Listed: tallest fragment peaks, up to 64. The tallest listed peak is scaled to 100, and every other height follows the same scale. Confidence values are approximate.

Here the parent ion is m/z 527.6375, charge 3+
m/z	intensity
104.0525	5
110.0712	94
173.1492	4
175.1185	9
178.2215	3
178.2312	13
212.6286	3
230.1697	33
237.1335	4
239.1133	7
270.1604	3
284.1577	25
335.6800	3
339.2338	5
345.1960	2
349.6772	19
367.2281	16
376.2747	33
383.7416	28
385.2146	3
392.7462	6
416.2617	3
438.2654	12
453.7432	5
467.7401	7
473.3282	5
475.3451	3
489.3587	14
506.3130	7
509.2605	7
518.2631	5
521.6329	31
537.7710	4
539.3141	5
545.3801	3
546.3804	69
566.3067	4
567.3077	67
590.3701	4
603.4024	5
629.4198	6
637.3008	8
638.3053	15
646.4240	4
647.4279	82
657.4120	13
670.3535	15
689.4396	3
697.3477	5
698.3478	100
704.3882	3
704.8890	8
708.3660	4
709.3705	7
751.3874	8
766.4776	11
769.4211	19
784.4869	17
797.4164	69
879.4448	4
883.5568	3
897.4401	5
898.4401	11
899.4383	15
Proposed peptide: (tmt)-HAEMVHTGLK(tmt) (very strong, 99%)
Calculated monoisotopic mass: 1579.8910 Da; Precursor mass error: -0.2 ppm; Matched intensity: 81%; Protein: Adenylyl cyclase-associated protein 1 (Cap1, Q08163); Location: 71-80; Species: Rattus norvegicus; Order taken from the database: none
Peak assignments:
| m/z | ion |
|---|---|
| 376.27 | y1 |
| 489.36 | y2 |
| 546.38 | y3 |
| 647.43 | y4 |
| 784.49 | y5 |
| 392.75 | y5++ |
| 883.56 | y6 |
| 367.23 | b1 |
| 438.27 | b2 |
| 567.31 | b3 |
| 284.16 | b3++ |
| 698.35 | b4 |
| 349.68 | b4++ |
| 797.42 | b5 |
| 467.74 | b6++ |
| 518.26 | b7++ |
| 629.42 | y4-H2O |
| 766.48 | y5-H2O |
| 383.74 | y5-H2O++ |
| 509.26 | b7-H2O++ |
| 537.77 | b8-H2O++ |
| 339.23 | a1 |
| 539.31 | a3 |
| 670.35 | a4 |
| 769.42 | a5 |
| 521.63 | precursor-H2O+++ |
| 237.13 | VH internal |
| 239.11 | HT internal |
| 104.05 | immonium M |
| 110.07 | immonium H |
| 230.17 | intact tag |

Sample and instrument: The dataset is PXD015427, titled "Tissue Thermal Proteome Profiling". The specimen is from Rattus norvegicus. Proteins were digested with trypsin. Data were collected with HCD fragmentation on Q Exactive.